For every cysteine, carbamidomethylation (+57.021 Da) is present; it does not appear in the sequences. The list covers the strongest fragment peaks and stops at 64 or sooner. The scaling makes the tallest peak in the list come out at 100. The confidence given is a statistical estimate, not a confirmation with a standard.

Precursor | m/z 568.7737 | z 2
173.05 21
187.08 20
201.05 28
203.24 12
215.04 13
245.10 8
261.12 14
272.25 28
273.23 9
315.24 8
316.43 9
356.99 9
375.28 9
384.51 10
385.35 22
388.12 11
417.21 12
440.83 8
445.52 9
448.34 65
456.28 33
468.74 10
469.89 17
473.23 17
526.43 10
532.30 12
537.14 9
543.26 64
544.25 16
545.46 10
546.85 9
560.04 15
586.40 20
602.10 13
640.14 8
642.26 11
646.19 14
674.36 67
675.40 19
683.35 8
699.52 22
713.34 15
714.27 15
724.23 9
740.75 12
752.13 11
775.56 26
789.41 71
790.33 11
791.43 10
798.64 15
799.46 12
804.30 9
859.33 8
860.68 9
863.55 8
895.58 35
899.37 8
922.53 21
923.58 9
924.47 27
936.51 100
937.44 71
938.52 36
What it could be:
#1 AEFDMSAIPR [firm, 99%]
Modified residues: none; Monoisotopic mass: 1135.5332 Da; Error: -0.3 ppm; Backbone bonds with an ion: 6 of 9; Species: Homo sapiens; Measured neutral mass: 1135.533 Da; Termini: one end was not made by the enzyme
Identified fragments:
a2	173.05
b2	201.05
y2 or y5++	272.25
y3	385.35
y4	456.28
y8++	468.74
y5	543.26
y5 isotope	544.25
prec-H2O++	560.04
y6	674.36
y6 isotope	675.40
y7	789.41
y7 isotope	790.33
y8	936.51
y8 isotope	937.44

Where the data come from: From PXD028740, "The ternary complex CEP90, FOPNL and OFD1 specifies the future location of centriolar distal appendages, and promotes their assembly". Taxon: Homo sapiens. Recorded for this sample: strain: HEK293 Flp-In T-REx; material: centrosome-nucleus complexes; extract: streptavidin pull-down (BioID). Digest: trypsin. Spectra from Orbitrap Fusion, fragmentation method CID. MS2 resolution: low (0.5 m/z tolerance).